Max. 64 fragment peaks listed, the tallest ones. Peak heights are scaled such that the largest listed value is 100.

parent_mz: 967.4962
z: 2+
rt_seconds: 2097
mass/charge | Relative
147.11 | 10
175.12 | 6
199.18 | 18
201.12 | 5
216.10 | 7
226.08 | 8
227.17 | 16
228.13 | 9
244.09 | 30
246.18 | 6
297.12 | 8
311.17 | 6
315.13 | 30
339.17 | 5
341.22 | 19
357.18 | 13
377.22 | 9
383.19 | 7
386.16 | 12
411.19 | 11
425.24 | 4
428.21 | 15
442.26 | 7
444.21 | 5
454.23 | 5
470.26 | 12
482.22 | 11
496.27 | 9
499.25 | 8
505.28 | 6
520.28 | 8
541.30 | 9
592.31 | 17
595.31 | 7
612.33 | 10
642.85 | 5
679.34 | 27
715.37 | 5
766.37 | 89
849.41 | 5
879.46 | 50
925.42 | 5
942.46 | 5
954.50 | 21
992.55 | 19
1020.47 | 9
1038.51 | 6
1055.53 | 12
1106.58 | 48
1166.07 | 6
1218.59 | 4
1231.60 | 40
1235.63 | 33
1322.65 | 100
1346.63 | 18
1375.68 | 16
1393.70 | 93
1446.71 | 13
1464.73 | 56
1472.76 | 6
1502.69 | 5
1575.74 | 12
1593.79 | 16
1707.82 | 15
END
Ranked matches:
* LLNEAASENLISSSQMVK, probability 99%
Chemical formula: C81H140N22O30S
Share of listed intensity explained: 81%
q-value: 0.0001
Stretches of unproven order: none
Ions assigned:
y1	147.11
a2	199.18
internal-IS	201.12
internal-SQ	216.10
internal-NE-H2O	226.08
b2	227.17
internal-LN	228.13
internal-NE	244.09
y2	246.18
internal-NEA-H2O	297.12
internal-NEA	315.13
internal-LNE-H2O	339.17
b3	341.22
internal-LNE	357.18
y3	377.22
internal-NEAA	386.16
internal-LNEA	428.21
a4	442.26
internal-SENL	444.21
b4	470.26
y4	505.28
b5	541.30
y5	592.31
b6-NH3	595.31
b6	612.33
y6	679.34
y7	766.37
y8	879.46
b9-NH3	925.42
b9	942.46
y9	992.55
b10-NH3	1038.51
b10	1055.53
y10	1106.58
y11-NH3	1218.59
y11	1235.63
y12	1322.65
y13-H2O	1375.68
y13	1393.70
y14-H2O	1446.71
y14	1464.73
y15	1593.79
y16	1707.82

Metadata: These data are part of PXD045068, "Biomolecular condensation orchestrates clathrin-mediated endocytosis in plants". Sample species: Arabidopsis thaliana. Recorded for this sample: strain: PSB-D; material: cell suspension culture. Digestion enzyme: trypsin. The instrument used was Q Exactive.